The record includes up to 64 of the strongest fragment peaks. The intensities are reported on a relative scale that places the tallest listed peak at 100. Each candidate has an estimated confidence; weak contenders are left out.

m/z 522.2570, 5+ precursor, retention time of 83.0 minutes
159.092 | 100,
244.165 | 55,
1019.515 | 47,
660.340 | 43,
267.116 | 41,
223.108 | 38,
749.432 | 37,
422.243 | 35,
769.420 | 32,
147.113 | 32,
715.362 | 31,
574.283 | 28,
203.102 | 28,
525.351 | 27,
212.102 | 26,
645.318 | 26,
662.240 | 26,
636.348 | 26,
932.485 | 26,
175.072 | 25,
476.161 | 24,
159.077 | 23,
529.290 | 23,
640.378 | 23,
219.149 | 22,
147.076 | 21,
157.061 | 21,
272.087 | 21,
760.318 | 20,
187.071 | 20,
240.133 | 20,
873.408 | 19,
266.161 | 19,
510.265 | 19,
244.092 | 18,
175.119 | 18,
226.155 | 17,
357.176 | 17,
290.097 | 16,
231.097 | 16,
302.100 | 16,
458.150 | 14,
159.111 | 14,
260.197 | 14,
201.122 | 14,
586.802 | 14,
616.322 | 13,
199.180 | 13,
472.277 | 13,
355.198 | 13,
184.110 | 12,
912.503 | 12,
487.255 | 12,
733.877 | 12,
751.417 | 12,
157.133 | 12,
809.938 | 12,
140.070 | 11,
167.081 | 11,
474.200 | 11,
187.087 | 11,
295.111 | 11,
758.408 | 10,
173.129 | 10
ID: SSDADWVTEKLNEISYEDHKLK, 99%
Modified residues: none
Molecular formula: C114H175N29O41
Theoretical neutral mass: 2606.2500 Da
Precursor mass error: -0.5 ppm
Cleavages seen: 12 of 21
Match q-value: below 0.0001
Protein match: Complement factor B (CFB, A0A3Q2IDD2)
Location: 329-350
Organism: Equus caballus
Stretches of unproven order: A4-D5, T8-I14, H19-K20
Interpreted peaks: 147.076 a(2), 147.113 y(1), 157.061 b(2)-H2O, 159.092 imm W, 175.072 b(2), 260.197 y(2), 272.087 b(3)-H2O, 290.097 b(3), 302.100 int DAD, 357.176 int LNE, 458.150 b(5)-H2O, 472.277 int TEKL, 476.161 b(5), 510.265 y(8)²⁺, 525.351 y(4), 616.322 y(15)³⁺, 640.378 y(5), 662.240 b(6), 769.420 y(6), 932.485 y(7), 1019.515 y(8)

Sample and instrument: The sample is from Equus caballus. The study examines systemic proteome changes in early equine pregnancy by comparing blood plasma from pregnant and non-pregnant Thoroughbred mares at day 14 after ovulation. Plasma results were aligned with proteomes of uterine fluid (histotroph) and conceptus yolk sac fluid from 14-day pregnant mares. The peptides result from digestion with trypsin. The spectra were recorded with HCD fragmentation.